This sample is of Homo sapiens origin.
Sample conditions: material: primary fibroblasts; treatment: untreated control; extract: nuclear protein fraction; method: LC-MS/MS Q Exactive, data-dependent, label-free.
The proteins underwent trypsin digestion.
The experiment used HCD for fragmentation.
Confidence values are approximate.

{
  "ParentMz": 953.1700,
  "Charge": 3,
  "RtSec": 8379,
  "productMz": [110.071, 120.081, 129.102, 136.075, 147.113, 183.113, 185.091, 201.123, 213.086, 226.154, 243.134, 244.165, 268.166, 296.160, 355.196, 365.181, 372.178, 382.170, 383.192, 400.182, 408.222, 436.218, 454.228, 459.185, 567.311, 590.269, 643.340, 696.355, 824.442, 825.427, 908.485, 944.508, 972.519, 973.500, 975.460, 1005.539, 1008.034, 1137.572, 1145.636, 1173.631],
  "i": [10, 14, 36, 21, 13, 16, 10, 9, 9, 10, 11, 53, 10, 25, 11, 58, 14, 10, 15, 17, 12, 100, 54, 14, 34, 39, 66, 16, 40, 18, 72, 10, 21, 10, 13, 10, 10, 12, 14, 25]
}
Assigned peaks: 908.485: y19^2, 643.340: y6, 454.228: b5-NH3, 244.165: y2, 824.442: y17^2, 129.102: y1-H2O, 567.311: b6-NH3, 296.160: b3-NH3, 972.519: y21^2, 400.182: PSSQ internal, 696.355: b7-NH3, 183.113: LS-H2O internal, 383.192: b4-NH3, 372.178: LEE internal, 147.113: y1, 355.196: y3-NH3, 243.134: LE internal, 1008.034: y22^2, 185.091: PS internal, 268.166: AVP internal, 226.154: y2-H2O, 201.123: LS internal
Rank 1: QALSALEEAGAPAPGRPSPATAAVPSSQPK at M+1, probability 0.55
Measured neutral mass: 2856.488 Da (M+1 peak)